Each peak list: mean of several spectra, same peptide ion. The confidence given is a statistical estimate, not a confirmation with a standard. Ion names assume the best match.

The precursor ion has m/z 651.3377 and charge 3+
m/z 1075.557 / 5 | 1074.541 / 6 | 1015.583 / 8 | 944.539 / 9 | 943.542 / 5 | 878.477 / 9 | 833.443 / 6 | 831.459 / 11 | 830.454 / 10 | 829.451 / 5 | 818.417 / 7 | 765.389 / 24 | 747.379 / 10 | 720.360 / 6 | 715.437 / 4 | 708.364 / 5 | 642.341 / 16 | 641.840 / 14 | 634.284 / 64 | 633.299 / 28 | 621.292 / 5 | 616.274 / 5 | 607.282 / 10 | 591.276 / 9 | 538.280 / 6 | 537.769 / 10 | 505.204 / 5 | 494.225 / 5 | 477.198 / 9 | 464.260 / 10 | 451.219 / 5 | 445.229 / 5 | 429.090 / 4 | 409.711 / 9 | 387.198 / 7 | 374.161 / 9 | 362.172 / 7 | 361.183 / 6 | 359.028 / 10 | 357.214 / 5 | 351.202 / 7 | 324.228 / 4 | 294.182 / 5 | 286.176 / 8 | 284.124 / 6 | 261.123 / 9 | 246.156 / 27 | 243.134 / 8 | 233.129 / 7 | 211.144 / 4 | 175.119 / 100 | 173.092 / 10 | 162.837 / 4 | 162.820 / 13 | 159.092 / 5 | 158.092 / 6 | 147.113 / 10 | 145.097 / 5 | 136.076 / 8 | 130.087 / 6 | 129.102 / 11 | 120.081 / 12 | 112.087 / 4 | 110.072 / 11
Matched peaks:
mz,ion
175.119,y1
246.156,y2
361.183,y3
708.364,y6
765.389,y7
878.477,y8
464.260,b5
747.379,b8
818.417,b9
409.711,b9++
445.229,b10++
1074.541,b12
537.769,b12++
158.092,y1-NH3
284.124,PAD internal
110.072,immonium H
112.087,immonium R-NH3
120.081,immonium F
538.280,b12++ iso1
1075.557,b12 iso1
Best hit: HVGVAPADAANALGSFIN(deam)AR
Est. probability: 0.99
Competing matches: none
Formula: C85H134N26O27
Theoretical neutral mass: 1950.9912 Da
Bond coverage: 10 of 19
Species: Escherichia coli
Stretches of unproven order: H1-A5, P6-D8, N11-A12, S15-I17

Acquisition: The sample is from Escherichia coli. Dissociation method: HCD.